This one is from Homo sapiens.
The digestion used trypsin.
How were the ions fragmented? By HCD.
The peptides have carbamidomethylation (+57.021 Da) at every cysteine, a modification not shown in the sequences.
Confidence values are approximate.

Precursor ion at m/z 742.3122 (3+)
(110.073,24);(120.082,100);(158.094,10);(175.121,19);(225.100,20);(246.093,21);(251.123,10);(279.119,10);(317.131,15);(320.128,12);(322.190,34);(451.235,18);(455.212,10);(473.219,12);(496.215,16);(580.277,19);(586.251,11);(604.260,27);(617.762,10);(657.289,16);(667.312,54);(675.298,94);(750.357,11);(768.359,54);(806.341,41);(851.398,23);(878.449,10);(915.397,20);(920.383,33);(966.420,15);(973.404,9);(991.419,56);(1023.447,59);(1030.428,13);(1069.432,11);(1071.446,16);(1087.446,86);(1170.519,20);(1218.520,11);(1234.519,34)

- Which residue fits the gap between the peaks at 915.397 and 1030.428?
  Peak-to-peak difference 115.031; matches aspartate (D), residue mass 115.027.

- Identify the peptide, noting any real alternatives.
  1) HSFTMAMNAFGDM(ox)TSEEFR (0.99)

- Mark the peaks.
  110.073 (imm(H)), 120.082 (imm(F)), 158.094 (y1-NH3), 175.121 (y1), 225.100 (b2), 246.093 (int. MN), 317.131 (int. AMN), 320.128 (int. FGD), 322.190 (y2), 451.235 (y3), 455.212 (b4-H2O), 473.219 (b4), 496.215 (b9²⁺), 580.277 (y4), 586.251 (b5-H2O), 604.260 (b5), 617.762 (y10²⁺), 657.289 (b6-H2O), 667.312 (y5), 675.298 (b6), 768.359 (y6), 806.341 (b7), 851.398 (y7-CH4SO), 915.397 (y7), 920.383 (b8), 966.420 (y8-CH4SO), 973.404 (b9-H2O), 991.419 (b9), 1023.447 (y9-CH4SO), 1030.428 (y8), 1069.432 (y9-H2O), 1087.446 (y9), 1170.519 (y10-CH4SO), 1234.519 (y10)

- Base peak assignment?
  That peak, m/z 120.082, is imm(F): the immonium ion of phenylalanine.

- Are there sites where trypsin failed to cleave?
  None present.

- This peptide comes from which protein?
  Procathepsin L (CTSL, P07711), residues 71 to 89.

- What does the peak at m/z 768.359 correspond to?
  The m/z 768.359 peak is y6, meaning the last 6 residues (TSEEFR), charge 1+.